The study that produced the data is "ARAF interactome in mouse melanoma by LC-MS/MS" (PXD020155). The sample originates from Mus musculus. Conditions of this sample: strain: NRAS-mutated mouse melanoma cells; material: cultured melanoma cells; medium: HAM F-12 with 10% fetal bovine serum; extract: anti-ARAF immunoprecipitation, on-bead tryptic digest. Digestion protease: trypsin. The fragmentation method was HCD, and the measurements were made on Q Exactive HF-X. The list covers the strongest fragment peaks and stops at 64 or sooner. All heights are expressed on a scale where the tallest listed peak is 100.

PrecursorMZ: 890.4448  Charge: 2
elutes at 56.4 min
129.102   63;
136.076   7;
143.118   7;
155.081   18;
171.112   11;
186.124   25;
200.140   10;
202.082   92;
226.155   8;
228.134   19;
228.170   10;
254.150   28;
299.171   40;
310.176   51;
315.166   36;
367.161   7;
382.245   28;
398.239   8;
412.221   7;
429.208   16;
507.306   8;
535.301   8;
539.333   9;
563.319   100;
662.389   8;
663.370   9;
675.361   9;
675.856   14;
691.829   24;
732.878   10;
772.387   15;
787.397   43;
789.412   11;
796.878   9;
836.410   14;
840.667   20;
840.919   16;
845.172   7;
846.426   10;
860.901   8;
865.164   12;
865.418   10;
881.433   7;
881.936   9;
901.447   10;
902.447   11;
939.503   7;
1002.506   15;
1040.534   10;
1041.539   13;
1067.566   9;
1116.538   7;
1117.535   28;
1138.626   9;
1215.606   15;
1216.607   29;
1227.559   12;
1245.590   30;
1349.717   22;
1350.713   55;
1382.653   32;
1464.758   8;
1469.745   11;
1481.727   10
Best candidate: AVQVHQDTLRTMYFA
Estimated confidence: 99%
PTMs: none | Molecular formula: C79H122N22O23S | Calculated mass: 1778.8774 Da | Precursor mass error: -1.3 ppm | Matched intensity: 22% | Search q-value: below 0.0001
Ions assigned: b3 299.171, y11 1382.653, y10 1245.590, y9 1117.535, y11++ 691.829, y8 1002.506, b13++ 772.387, b2 171.112, y12 1481.727, p-NH3++ 881.936, y13-NH3++ 796.878, b4 398.239, b5 535.301, a5 507.306, p-H2O++ 881.433, immonium Y 136.076, a2 143.118
Probably co-isolated: SNLNPDAKEFVPGVKY [z=2] - b2 202.082, y2 310.176, b3 315.166, b4 429.208, y5 563.319, y6 662.389, b10 1116.538, b11 1215.606, y12 1349.717